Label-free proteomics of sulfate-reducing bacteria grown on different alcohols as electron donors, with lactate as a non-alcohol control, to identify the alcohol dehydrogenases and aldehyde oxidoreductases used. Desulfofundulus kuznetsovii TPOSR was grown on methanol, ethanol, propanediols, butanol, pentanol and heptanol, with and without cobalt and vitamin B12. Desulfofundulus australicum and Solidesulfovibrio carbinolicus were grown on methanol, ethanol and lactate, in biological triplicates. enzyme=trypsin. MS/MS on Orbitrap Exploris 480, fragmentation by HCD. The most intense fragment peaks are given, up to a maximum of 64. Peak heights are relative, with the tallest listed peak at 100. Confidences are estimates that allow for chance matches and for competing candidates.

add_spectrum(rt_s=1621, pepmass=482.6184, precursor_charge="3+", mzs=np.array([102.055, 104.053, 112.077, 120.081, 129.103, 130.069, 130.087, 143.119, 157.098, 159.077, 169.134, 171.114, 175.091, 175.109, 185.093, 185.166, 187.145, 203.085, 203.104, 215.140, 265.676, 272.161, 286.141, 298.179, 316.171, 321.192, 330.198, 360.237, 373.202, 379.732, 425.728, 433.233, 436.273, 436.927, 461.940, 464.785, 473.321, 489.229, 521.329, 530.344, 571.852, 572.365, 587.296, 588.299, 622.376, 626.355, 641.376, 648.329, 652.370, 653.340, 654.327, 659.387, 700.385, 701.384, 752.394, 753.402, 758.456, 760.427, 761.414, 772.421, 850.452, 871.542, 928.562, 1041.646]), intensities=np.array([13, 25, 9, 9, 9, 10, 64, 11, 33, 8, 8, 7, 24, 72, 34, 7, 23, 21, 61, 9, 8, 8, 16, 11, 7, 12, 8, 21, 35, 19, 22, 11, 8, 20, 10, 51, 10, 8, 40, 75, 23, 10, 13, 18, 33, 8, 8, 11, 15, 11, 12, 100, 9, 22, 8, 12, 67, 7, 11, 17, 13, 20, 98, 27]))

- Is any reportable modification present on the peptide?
  The answer is no.

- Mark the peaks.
  360.237: y3
473.321: y4
530.344: y5
265.676: y5^2
659.387: y6
330.198: y6^2
758.456: y7
379.732: y7^2
871.542: y8
436.273: y8^2
928.562: y9
464.785: y9^2
1041.646: y10
521.329: y10^2
571.852: y11^2
622.376: y12^2
203.104: b2
641.376: y6-18
321.192: y6-18^2
185.093: b2-18
286.141: b3-18
175.109: a2
143.119: int IG-28
171.114: int IG
187.145: int TI-28
215.140: int TI
272.161: int TIG
102.055: immonium E

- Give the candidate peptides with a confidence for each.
  TTTTIGLVEGLGKR (near certain, 99%)

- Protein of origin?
  Formate--tetrahydrofolate ligase (fhs, A0A1M4SCV2, Desulfofundulus australicus), residues 80 to 93 (not unique: other genes encoding it, 1).

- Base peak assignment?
  Ion: y6. m/z: 659.387. Corresponds to the last 6 residues (EGLGKR), charge 1+.